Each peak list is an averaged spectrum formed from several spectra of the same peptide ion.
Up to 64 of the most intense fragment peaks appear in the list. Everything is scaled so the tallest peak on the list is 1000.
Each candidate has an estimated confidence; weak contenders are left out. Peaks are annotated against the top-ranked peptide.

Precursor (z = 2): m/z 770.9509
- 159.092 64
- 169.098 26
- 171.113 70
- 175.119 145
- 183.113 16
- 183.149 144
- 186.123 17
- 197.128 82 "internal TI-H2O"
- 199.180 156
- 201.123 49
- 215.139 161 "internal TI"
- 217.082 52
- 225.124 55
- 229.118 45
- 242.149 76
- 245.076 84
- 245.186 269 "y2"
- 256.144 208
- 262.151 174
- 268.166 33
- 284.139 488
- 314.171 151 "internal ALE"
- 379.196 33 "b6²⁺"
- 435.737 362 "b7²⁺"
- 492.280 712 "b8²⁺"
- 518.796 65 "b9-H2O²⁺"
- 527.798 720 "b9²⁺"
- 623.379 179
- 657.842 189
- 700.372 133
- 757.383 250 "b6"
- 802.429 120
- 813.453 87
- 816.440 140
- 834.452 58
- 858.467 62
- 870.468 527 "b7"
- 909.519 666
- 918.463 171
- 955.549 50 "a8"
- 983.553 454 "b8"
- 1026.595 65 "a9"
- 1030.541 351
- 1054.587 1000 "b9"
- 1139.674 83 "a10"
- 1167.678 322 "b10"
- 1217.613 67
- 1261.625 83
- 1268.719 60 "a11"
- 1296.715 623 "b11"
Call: RQTIEELLALELL - 0.99
Mods: none
Molecular formula: C69H121N17O22
Matched intensity: 59%
Protein match: Diaminopimelate decarboxylase (lysA, P00861)
Position in protein: 408-420
Organism: Escherichia coli
Order not shown by the fragments: R1-E6

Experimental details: The sample was obtained from Escherichia coli. Ion dissociation was performed by HCD.